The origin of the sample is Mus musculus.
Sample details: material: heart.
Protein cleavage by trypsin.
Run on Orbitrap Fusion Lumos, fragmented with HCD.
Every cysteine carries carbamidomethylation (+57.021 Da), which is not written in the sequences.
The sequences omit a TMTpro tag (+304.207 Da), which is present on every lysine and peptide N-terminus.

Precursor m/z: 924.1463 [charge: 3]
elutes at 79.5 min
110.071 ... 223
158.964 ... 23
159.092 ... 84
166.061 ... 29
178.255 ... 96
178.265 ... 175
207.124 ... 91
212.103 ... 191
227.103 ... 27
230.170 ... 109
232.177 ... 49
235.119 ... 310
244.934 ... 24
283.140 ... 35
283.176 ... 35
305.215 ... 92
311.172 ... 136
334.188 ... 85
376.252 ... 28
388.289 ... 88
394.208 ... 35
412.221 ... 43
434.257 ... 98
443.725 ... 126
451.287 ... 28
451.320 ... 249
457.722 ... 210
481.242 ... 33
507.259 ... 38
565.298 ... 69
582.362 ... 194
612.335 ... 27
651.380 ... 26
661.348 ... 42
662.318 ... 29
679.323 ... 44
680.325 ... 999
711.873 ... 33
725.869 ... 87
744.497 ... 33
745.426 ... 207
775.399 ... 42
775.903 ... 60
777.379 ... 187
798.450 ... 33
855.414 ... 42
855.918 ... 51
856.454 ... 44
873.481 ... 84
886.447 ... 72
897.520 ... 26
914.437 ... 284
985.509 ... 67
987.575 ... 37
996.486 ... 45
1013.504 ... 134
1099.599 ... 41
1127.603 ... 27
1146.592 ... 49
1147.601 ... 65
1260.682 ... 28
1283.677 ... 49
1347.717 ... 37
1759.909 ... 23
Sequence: EMDPHVPNVTSLCLQYMK
Match confidence: 99%
Chemical formula: C109[13C]14H198N26[15N]4O35S3
Calculated mass: 2769.4149 Da
Precursor mass error: +0.8 ppm
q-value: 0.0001
Protein match: Cullin-associated NEDD8-dissociated protein 2 (Cand2, Q6ZQ73)
Taxon: Mus musculus
Fragment assignments: 110.071 Imm-H; 207.124 internal PH-CO; 212.103 internal PN; 235.119 internal PH; 305.215 intact tag; 311.172 internal VPN; 334.188 internal PHV; 412.221 internal PNVT; 434.257 b1; 451.320 y1; 457.722 b5^2+; 507.259 b6^2+; 565.298 b2; 582.362 y2; 612.335 internal PNVTSL; 662.318 b3-H2O; 680.325 b3; 745.426 y3; 777.379 b4; 856.454 y4-NH3; 873.481 y4; 886.447 a5; 914.437 b5; 985.509 a6; 1013.504 b6; 1146.592 y6; 1147.601 y6 M+1